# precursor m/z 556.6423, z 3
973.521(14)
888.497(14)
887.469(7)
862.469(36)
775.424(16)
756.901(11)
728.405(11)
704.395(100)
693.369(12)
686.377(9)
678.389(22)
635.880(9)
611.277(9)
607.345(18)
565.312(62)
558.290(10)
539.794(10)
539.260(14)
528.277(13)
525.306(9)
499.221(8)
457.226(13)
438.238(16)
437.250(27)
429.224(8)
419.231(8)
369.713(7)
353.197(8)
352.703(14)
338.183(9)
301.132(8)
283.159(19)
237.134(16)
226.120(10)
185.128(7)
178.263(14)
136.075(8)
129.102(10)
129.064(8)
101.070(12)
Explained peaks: {"Imm-Q": 101.07, "y1-H2O": 129.10, "Imm-Y": 136.08, "b2": 237.13, "b5^2": 283.16, "b3": 338.18, "y6^2": 352.70, "b4": 437.25, "b8-H2O^2": 438.24, "int PPSYI": 558.29, "b5": 565.31, "y5": 607.35, "b6": 678.39, "y6-H2O": 686.38, "y6": 704.40, "y7": 775.42, "y8": 862.47}
Candidates:
1. HVTVQIQSAPPSYIK | 0.99
Modified residues: none
Molecular formula: C76H122N20O22
Error: +0.5 ppm
Explained intensity: 64%
Bond coverage: 9 of 14
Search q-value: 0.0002

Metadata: Sample details: organism: Saccharomyces cerevisiae. Digestion was done with trypsin. Fragmentation technique: HCD.